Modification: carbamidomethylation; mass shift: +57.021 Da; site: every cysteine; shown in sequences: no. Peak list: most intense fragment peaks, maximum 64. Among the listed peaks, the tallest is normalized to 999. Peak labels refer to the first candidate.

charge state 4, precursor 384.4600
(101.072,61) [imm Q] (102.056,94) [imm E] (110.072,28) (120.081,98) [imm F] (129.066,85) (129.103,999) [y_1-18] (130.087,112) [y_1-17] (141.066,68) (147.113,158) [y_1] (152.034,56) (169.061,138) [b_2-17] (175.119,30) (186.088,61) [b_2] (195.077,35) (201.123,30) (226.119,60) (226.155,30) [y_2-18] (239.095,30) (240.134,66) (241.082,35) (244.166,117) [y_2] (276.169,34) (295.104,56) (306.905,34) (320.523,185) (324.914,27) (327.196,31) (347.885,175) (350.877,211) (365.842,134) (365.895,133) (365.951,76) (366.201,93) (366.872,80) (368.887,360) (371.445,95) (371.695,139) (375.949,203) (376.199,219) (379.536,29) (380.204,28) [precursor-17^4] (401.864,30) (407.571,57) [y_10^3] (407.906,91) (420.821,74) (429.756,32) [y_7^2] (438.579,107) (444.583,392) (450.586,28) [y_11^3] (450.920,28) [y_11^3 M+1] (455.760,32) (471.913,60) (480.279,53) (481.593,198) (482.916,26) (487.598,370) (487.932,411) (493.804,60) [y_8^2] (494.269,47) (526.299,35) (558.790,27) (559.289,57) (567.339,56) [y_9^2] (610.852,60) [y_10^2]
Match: GQESFKKQEKTPK 90%
Monoisotopic mass: 1533.8151 Da; Cleavages seen: 7 of 12; Species: Homo sapiens; Observed mass: 1533.811 Da; Order not fixed by the main ion series: G1-Q2, K7-T11

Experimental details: Sample organism: Homo sapiens. The sample: strain: K562; material: cytoplasmic fraction; extract: total protein; method: nanoLC-MS/MS Q Exactive Plus, data-dependent. The peptides result from digestion with trypsin. Fragmentation by HCD.